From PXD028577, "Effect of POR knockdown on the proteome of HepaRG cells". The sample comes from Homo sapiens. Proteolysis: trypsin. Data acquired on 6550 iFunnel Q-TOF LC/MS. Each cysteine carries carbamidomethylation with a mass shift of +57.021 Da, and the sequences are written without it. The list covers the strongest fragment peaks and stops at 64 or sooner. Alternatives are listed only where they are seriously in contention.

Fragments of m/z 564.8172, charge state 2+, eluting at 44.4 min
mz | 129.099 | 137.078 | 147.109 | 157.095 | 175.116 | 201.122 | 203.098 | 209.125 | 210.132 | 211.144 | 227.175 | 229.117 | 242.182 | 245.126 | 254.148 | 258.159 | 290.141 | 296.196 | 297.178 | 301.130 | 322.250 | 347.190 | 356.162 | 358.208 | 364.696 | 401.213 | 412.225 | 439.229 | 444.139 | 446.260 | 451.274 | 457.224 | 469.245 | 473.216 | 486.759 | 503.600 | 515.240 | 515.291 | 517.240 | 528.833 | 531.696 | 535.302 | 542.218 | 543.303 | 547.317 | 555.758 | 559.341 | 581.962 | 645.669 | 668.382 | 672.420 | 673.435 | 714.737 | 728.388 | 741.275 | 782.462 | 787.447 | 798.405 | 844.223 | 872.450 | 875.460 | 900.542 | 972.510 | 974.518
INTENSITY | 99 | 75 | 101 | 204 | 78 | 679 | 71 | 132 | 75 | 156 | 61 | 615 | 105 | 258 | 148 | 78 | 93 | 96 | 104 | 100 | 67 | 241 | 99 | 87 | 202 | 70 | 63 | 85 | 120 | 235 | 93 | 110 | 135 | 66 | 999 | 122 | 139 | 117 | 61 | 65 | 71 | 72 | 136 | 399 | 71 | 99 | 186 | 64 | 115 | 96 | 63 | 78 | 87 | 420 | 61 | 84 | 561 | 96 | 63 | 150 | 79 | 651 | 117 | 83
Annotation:
y_1	175.116
y_2	290.141
y_4	559.341
y_6	787.447
y_7	900.542
y_8^2	515.291
b_2	229.117
b_8-NH3^2	469.245
a_2	201.122
Sequences that fit:
1) VELLDRLDR, 0.55